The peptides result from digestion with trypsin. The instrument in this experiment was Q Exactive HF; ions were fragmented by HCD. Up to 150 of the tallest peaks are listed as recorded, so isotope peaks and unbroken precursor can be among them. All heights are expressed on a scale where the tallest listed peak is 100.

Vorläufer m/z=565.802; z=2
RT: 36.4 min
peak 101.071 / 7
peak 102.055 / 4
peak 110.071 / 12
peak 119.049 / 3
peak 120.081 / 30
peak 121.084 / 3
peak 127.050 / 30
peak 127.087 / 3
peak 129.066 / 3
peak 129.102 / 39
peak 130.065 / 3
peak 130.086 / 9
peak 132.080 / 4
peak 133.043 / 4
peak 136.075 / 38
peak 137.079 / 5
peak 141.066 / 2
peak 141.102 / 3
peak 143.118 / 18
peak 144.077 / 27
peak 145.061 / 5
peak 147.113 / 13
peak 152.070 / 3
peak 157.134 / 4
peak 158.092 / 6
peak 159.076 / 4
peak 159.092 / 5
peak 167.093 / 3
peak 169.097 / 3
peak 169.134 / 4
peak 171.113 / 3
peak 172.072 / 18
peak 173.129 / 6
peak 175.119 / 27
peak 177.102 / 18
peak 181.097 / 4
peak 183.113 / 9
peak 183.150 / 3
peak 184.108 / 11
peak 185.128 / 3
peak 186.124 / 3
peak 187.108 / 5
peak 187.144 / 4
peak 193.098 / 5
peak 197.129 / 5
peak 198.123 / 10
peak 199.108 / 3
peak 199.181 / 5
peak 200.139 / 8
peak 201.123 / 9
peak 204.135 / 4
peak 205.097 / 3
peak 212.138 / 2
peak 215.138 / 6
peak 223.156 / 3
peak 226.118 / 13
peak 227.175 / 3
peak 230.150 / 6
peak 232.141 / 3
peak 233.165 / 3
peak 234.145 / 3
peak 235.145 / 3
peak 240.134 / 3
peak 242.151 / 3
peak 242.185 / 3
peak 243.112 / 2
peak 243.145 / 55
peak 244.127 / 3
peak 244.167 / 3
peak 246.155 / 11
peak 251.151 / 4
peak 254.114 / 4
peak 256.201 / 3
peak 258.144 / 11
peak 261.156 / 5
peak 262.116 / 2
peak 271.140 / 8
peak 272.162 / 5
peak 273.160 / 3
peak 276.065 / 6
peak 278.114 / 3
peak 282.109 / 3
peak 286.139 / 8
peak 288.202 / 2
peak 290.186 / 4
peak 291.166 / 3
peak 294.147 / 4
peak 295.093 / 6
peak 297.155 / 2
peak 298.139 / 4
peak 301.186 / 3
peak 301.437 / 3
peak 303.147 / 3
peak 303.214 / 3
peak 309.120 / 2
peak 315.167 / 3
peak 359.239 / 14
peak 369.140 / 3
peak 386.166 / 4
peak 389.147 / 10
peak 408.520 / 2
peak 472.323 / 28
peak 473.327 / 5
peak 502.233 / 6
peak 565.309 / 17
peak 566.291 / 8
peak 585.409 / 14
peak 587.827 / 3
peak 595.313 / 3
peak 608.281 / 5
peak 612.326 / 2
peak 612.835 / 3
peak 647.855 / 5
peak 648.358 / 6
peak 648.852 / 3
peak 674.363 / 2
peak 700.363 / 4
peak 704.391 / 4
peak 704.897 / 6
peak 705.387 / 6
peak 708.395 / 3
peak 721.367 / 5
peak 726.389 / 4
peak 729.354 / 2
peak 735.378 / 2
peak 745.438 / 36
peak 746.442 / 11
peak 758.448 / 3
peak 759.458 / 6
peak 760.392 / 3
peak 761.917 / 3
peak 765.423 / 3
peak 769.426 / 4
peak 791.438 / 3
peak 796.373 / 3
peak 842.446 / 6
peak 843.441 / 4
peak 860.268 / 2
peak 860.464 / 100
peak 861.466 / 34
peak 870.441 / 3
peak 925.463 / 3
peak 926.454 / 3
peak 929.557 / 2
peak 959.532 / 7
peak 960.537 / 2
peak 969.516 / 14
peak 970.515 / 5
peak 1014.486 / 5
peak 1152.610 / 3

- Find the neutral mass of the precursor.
  First m/z − 1.00728, then × 2: 1129.589 Da.

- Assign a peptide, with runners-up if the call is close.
  #1 (cam)-NVDC(cam)ILLAR (85%)

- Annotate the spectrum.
  175.119 y1 +R, 246.155 y2 +A, 359.239 y3 +L, 472.323 y4 +L, 585.409 y5 +I, 745.438 y6 +C(cam), 860.464 y7 +D, 959.532 y8 +V, 172.072 b1 +(cam)-N, 271.140 b2 +V, 386.166 b3 +D, 158.092 y1-NH3, 842.446 y7-H2O, 254.114 b2-NH3, 369.140 b3-NH3, 144.077 a1, 243.145 a2, 389.147 internal-DC(cam)I, 502.233 internal-DC(cam)IL, 133.043 immonium C(cam), 473.327 y4 iso1, 746.442 y6 iso1, 861.466 y7 iso1, 960.537 y8 iso1

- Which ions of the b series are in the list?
  b1, b2 and b3.